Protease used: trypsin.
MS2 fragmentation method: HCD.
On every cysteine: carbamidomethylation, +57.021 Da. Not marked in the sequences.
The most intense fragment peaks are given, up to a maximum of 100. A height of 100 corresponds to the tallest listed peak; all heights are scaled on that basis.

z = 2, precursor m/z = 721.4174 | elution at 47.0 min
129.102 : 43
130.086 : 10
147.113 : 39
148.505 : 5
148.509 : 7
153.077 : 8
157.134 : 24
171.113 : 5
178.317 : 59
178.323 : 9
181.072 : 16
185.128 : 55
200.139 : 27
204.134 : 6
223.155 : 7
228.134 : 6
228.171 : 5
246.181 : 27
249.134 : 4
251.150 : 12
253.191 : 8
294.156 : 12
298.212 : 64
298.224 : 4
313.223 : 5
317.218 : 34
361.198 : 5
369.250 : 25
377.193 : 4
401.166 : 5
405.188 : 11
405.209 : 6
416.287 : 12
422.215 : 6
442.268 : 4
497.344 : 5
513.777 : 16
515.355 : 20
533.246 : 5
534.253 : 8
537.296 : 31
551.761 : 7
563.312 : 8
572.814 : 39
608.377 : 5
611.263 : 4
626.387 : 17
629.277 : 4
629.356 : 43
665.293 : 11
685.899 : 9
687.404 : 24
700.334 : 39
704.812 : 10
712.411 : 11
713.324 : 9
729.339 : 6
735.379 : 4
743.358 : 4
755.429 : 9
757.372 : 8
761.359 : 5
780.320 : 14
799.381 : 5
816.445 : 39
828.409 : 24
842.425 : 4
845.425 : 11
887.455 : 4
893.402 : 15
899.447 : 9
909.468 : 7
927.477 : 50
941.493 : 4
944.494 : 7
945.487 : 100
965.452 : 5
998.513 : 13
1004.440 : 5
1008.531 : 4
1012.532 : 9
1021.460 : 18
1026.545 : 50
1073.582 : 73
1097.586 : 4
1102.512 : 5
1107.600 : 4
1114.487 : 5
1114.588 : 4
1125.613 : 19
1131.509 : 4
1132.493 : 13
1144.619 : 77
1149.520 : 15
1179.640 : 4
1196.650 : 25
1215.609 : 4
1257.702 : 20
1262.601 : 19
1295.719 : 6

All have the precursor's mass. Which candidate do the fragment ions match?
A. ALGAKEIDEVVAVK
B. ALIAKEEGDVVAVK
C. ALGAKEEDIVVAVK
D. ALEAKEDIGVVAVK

Choose B, ALIAKEEGDVVAVK. Matching the b and y ions to the spectrum gives 16 for A, 28 for B, 16 for C and 17 for D.

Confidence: firm, 99%
Fragment ions:
147.113  y(1)
246.181  y(2)
317.218  y(3)
416.287  y(4)
515.355  y(5)
687.404  y(7)
816.445  y(8)
945.487  y(9)
1073.582  y(10)
537.296  y(10)++
1144.619  y(11)
572.814  y(11)++
1257.702  y(12)
629.356  y(12)++
685.899  y(13)++
185.128  b(2)
298.212  b(3)
369.250  b(4)
497.344  b(5)
626.387  b(6)
755.429  b(7)
927.477  b(9)
1026.545  b(10)
513.777  b(10)++
1125.613  b(11)
563.312  b(11)++
1196.650  b(12)
1295.719  b(13)
129.102  y(1)-H2O
130.086  y(1)-NH3
228.171  y(2)-H2O
608.377  b(6)-H2O
909.468  b(9)-H2O
1008.531  b(10)-H2O
1107.600  b(11)-H2O
157.134  a(2)
712.411  precursor-H2O++
171.113  VA internal
200.139  AK internal
313.223  IAK internal
401.166  EGDV internal
442.268  IAKE internal